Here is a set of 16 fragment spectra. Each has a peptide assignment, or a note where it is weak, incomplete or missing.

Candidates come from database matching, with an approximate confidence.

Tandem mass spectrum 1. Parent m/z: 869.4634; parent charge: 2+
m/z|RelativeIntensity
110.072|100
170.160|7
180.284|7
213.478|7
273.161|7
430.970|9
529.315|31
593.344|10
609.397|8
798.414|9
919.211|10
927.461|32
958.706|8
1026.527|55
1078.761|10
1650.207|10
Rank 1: [+229.1629]-LADGPDEVHLSAIAT (confidence 0.75)
Fragment annotation:
mz,ion
110.07,imm. H
529.32,b3
798.41,b6
927.46,b7
1026.53,b8

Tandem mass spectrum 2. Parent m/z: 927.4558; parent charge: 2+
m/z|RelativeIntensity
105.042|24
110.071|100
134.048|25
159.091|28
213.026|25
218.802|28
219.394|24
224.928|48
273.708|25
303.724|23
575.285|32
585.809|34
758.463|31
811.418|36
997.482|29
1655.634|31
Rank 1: [+229.1629]-SEEVHWLHVDMGVS (confidence 0.55)
Fragment annotation:
mz,ion
110.07,imm. H
159.09,imm. W
575.29,b3
811.42,b5
997.48,b6

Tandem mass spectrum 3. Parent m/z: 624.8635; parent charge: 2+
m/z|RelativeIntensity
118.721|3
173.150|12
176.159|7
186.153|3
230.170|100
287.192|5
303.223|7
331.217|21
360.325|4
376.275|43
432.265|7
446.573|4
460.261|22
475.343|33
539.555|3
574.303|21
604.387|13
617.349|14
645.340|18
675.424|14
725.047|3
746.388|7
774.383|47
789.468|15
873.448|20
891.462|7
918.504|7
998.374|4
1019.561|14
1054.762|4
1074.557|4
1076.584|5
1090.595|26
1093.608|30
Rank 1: [+229.1629]-TENAEVK[+229.1629] (confidence 0.99)
Fragment annotation:
mz,ion
230.17,whole tag
303.22,a1
331.22,b1
376.28,y1
432.27,a2
460.26,b2
475.34,y2
574.30,b3
604.39,y3
617.35,a4
645.34,b4
675.42,y4
746.39,a5
774.38,b5
789.47,y5
873.45,b6
918.50,y6

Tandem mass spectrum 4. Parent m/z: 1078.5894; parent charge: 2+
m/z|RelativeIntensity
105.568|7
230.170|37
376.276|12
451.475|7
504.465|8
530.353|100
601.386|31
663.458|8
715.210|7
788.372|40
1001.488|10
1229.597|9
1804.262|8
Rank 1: [+229.1629]-GQNSGDVNVEINVAPGK[+229.1629] (confidence 0.90)
Fragment annotation:
mz,ion
230.17,whole tag
376.28,y1
530.35,y3
601.39,y4
788.37,b6
1001.49,b8
1229.60,b10

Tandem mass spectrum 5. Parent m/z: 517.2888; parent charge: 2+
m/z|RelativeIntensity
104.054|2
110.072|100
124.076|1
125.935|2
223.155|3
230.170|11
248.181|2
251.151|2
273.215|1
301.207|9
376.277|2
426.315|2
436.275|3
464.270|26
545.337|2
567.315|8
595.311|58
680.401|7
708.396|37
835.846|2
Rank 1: [+229.1629]-AYMLHIG (confidence 0.70)
Fragment annotation:
mz,ion
104.05,imm. M
110.07,imm. H
223.16,internal LH-28
230.17,whole tag
251.15,internal LH
273.22,a1
301.21,b1
436.28,a2
464.27,b2
567.32,a3
595.31,b3
680.40,a4
708.40,b4

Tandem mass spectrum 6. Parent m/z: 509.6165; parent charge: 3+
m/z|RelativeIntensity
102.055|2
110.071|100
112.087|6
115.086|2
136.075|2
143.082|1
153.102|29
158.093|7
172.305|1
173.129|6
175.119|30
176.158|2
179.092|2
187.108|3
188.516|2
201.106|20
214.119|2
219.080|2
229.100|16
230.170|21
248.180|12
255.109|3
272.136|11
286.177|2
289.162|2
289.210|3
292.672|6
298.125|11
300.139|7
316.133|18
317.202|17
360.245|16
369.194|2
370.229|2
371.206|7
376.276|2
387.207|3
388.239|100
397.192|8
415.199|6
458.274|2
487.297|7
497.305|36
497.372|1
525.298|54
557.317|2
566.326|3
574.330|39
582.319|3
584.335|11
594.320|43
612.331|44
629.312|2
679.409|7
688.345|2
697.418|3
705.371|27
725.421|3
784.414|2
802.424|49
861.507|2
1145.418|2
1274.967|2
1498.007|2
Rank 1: [+229.1629]-SAHSLPMSVVNR (confidence 0.99)
Fragment annotation:
mz,ion
110.07,imm. H
112.09,imm. R-17
158.09,y1-17
175.12,y1
187.11,internal SV
201.11,internal PM-28
214.12,internal VN
219.08,internal MS
229.10,internal PM
230.17,whole tag
272.14,y2-17
286.18,internal SVV
289.16,y2
289.21,a1
316.13,internal PMS
317.20,b1
360.25,a2
370.23,b2-18
371.21,y3-17
388.24,b2
415.20,internal PMSV
487.30,y4
497.31,a3
525.30,b3
574.33,y5
584.34,a4
594.32,b4-18
612.33,b4
688.35,y6-17
697.42,a5
705.37,y6
725.42,b5
784.41,y7-18
802.42,y7

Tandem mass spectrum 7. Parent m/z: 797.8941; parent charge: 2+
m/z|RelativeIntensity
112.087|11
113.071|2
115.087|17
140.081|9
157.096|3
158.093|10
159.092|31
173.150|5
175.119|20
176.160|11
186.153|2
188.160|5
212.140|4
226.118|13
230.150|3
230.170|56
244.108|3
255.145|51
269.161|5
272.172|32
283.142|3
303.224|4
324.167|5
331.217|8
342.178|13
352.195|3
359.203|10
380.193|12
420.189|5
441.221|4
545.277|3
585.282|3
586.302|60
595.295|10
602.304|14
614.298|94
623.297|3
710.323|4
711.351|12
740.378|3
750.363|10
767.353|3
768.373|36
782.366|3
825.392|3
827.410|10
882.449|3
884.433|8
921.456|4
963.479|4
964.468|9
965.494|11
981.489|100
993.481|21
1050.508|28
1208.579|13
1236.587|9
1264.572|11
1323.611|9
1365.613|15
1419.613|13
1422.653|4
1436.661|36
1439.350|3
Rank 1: [+229.1629]-TD[-18.0106]GEPGPQGWSPR (confidence 0.80); or [+229.1629]-TDGE[-18.0106]PGPQGWSPR (confidence 0.10)
Fragment annotation, assuming the first:
mz,ion
112.09,imm. R-17
158.09,y1-17
159.09,imm. W
175.12,y1
226.12,internal PQ
230.17,whole tag
244.11,internal GW
255.15,y2-17
272.17,y2
283.14,internal GPQ
303.22,a1
331.22,b1
342.18,y3-17
359.20,y3
380.19,internal PGPQ
545.28,y4
585.28,y5-17
586.30,a4
602.30,y5
614.30,b4
623.30,internal PGPQGW
711.35,b5
740.38,a6
750.36,b6-18
768.37,b6
827.41,y7
884.43,y8
963.48,y9-18
964.47,y9-17
965.49,a8
981.49,y9
993.48,b8
1050.51,b9
1236.59,b10
1264.57,y12
1323.61,b11

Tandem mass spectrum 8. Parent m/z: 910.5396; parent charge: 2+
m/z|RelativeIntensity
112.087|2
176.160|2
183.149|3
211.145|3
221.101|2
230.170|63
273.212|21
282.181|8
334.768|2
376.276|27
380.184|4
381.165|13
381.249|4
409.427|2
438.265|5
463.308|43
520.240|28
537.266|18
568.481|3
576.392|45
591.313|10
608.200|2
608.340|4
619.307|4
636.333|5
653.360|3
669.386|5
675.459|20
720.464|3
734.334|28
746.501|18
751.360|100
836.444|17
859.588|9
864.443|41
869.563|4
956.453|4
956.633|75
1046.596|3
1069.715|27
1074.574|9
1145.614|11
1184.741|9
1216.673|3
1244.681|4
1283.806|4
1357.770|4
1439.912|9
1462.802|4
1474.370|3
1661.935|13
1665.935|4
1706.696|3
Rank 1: [+229.1629]-C[+47.9847]RVDLPLAVLSK[+229.1629] (confidence 0.90)
Fragment annotation:
mz,ion
112.09,imm. R-17
183.15,internal LP-28
211.15,internal LP
230.17,whole tag
282.18,internal PLA
376.28,y1
381.17,b1
381.25,internal PLAV
463.31,y2
520.24,b2-17
537.27,b2
576.39,y3
608.34,a3
619.31,b3-17
636.33,b3
675.46,y4
720.46,y11^2
734.33,b4-17
746.50,y5
751.36,b4
836.44,a5
859.59,y6
864.44,b5
956.63,y7
1069.72,y8
1074.57,b7
1145.61,b8
1184.74,y9
1244.68,b9
1283.81,y10
1357.77,b10
1439.91,y11

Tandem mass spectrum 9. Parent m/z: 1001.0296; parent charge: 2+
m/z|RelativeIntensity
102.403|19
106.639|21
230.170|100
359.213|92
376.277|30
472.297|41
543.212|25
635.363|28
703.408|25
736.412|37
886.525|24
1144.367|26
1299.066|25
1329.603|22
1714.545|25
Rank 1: [+229.1629]-ELYTWVNM[+15.9949]QGGTK[+229.1629] (confidence 0.85)
Fragment annotation:
mz,ion
230.17,whole tag
359.21,b1
376.28,y1
472.30,b2
635.36,b3
736.41,b4

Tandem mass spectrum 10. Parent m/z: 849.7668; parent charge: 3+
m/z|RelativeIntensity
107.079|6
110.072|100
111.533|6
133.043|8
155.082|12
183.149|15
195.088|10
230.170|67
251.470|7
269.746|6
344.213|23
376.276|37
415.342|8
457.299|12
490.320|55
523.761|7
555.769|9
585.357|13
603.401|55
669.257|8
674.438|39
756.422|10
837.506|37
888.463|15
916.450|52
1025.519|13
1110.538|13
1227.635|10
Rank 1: [+229.1629]-NIQNGC[+57.0215]HGPIC[+57.0215]TEYAINK[+229.1629] (confidence 0.99)
Fragment annotation:
mz,ion
110.07,imm. H
133.04,imm. C(cam)
155.08,internal GP
195.09,internal HG
230.17,whole tag
344.21,b1
376.28,y1
457.30,b2
490.32,y2
555.77,b8^2
585.36,b3
603.40,y3
674.44,y4
756.42,b5
837.51,y5
888.46,a6
916.45,b6
1110.54,b8
1227.64,y8

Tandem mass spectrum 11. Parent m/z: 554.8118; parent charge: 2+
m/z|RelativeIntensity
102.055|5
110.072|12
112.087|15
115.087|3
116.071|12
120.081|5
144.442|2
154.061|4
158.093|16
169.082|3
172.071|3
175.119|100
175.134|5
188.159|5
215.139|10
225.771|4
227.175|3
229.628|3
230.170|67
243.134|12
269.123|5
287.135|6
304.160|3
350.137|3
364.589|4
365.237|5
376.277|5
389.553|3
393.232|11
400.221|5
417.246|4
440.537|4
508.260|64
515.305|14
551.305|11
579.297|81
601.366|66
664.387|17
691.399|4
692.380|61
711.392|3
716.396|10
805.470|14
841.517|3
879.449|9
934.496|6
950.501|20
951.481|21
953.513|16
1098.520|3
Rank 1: [+229.1629]-YDAILER (confidence 0.99)
Fragment annotation:
mz,ion
102.06,imm. E
112.09,imm. R-17
158.09,y1-17
175.12,y1
215.14,internal LE-28
227.18,internal IL
230.17,whole tag
243.13,internal LE
287.14,y2-17
304.16,y2
365.24,a1
393.23,b1
400.22,y3-17
417.25,y3
508.26,b2
551.31,a3
579.30,b3
601.37,y5
664.39,a4
692.38,b4
716.40,y6
805.47,b5

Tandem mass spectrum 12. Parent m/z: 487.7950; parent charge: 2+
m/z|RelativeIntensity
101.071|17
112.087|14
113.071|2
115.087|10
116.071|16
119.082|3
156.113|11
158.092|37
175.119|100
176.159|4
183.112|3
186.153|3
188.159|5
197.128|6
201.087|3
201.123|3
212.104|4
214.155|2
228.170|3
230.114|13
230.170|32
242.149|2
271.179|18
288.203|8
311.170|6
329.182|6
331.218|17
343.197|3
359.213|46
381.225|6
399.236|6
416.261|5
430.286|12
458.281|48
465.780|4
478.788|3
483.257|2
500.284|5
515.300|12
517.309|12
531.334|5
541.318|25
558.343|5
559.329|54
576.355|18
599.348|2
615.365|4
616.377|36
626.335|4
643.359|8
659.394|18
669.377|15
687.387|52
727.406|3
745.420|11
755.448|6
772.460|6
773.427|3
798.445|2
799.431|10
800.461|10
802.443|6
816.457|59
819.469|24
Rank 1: [+229.1629]-EVTAGLR (confidence 0.95)
Fragment annotation:
mz,ion
112.09,imm. R-17
158.09,y1-17
175.12,y1
183.11,internal VT-18
201.12,internal VT
212.10,internal TAG-18
230.11,internal TAG
230.17,whole tag
242.15,internal AGL
271.18,y2-17
288.20,y2
329.18,internal VTAG
331.22,a1
343.20,internal TAGL
359.21,b1
399.24,y4-17
416.26,y4
430.29,a2
458.28,b2
478.79,prec-18^2
500.28,y5-17
517.31,y5
531.33,a3
541.32,b3-18
559.33,b3
599.35,y6-17
616.38,y6
659.39,a5
669.38,b5-18
687.39,b5

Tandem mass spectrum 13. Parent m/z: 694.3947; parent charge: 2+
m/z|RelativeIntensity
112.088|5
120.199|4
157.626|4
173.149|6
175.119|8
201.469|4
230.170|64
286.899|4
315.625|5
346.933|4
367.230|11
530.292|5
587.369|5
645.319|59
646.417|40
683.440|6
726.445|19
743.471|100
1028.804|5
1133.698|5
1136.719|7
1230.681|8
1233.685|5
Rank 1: [+229.1629]-HYDPNK[+229.1629]R (confidence 0.98)
Fragment annotation:
mz,ion
112.09,imm. R-17
175.12,y1
230.17,whole tag
367.23,b1
530.29,b2
645.32,b3
646.42,y3
726.45,y4-17
743.47,y4

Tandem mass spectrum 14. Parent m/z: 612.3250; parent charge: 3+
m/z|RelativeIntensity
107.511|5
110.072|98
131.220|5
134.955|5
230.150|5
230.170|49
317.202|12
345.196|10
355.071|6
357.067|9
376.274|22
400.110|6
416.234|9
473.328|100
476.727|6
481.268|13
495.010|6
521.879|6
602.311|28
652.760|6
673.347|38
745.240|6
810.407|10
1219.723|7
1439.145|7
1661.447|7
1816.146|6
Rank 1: [+229.1629]-DAWAHQEGTHPK[+229.1629] (confidence 0.99)
Fragment annotation:
mz,ion
110.07,imm. H
230.17,whole tag
317.20,a1
345.20,b1
376.27,y1
416.23,b2
473.33,y2
602.31,b3
673.35,b4
810.41,b5

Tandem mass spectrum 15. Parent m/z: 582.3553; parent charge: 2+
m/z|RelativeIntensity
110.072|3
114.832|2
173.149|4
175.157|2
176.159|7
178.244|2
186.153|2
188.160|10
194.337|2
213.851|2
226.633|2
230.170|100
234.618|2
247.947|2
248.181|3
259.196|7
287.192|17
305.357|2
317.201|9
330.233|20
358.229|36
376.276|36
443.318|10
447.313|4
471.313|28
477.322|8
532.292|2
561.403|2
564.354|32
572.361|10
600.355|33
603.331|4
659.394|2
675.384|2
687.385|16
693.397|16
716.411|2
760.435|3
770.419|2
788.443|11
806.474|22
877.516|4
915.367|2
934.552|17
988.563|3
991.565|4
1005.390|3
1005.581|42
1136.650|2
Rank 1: [+229.1629]-GALESTK[+229.1629] (confidence 0.99)
Fragment annotation:
mz,ion
230.17,whole tag
259.20,a1
287.19,b1
330.23,a2
358.23,b2
376.28,y1
443.32,a3
471.31,b3
477.32,y2
564.35,y3
572.36,a4
600.36,b4
659.39,a5
675.38,y4-18
687.39,b5
693.40,y4
760.44,a6
770.42,b6-18
788.44,b6
806.47,y5
877.52,y6

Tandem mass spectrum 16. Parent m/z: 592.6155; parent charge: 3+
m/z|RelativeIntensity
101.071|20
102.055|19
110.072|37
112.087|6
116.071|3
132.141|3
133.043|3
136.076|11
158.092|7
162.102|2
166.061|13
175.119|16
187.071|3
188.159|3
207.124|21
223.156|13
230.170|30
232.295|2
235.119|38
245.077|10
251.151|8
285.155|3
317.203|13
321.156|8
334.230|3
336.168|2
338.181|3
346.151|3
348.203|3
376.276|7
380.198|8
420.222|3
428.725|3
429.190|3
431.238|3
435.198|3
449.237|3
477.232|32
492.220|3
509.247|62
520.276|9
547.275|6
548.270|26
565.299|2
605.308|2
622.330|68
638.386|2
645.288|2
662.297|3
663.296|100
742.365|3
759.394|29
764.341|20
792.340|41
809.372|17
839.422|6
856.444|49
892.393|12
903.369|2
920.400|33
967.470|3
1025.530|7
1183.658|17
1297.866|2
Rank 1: [+229.1629]-SC[+57.0215]ADEQPHIGNYR (confidence 0.99)
Fragment annotation:
mz,ion
101.07,imm. Q
102.06,imm. E
110.07,imm. H
112.09,imm. R-17
133.04,imm. C(cam)
136.08,imm. Y
158.09,y1-17
175.12,y1
187.07,internal AD
207.12,internal PH-28
223.16,internal HI-28
230.17,whole tag
235.12,internal PH
245.08,internal DE
251.15,internal HI
285.16,internal IGN
317.20,b1
321.16,y2-17
338.18,y2
348.20,internal PHI
380.20,y6^2
428.73,y7^2
435.20,y3-17
449.24,a2
477.23,b2
492.22,y4-17
509.25,y4
520.28,a3
548.27,b3
605.31,y5-17
622.33,y5
645.29,b4-18
663.30,b4
742.37,y6-17
759.39,y6
764.34,a5
792.34,b5
839.42,y7-17
856.44,y7
903.37,b6-17
920.40,b6
967.47,y8-17

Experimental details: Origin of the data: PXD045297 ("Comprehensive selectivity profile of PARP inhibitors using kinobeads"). Species of origin: Homo sapiens. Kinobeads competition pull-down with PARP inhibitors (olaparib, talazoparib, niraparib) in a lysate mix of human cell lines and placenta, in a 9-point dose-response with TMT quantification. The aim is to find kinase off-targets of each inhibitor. Proteins were cut into peptides with trypsin.